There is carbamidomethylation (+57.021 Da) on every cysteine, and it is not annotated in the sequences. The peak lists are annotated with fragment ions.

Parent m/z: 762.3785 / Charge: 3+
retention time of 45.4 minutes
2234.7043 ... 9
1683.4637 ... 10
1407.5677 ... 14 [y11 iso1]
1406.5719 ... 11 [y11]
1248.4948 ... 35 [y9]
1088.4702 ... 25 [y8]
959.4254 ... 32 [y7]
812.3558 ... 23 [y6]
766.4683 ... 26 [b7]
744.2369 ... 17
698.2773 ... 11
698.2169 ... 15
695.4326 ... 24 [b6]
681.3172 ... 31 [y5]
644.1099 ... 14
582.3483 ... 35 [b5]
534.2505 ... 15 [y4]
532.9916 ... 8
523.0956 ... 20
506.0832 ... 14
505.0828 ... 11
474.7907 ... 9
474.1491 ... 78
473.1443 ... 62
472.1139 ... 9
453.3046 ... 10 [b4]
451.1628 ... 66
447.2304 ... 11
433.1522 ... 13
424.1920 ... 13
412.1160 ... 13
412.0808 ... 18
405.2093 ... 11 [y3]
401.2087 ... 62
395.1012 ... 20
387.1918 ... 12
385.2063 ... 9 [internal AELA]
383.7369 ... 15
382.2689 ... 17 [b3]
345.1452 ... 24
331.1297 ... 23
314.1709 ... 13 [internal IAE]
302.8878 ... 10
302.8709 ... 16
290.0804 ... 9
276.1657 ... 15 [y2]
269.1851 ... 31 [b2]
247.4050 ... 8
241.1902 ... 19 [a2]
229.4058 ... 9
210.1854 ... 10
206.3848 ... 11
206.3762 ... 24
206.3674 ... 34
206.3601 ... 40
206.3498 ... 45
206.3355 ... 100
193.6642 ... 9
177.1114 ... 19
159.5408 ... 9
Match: [+42.0106]-LLIAELAISACEFMFEETR
Estimated confidence: fair

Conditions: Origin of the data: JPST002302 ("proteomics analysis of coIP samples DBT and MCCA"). Derived from Mus musculus. The proteins underwent trypsin digestion. Fragmentation was carried out by HCD, with Q Exactive as the instrument.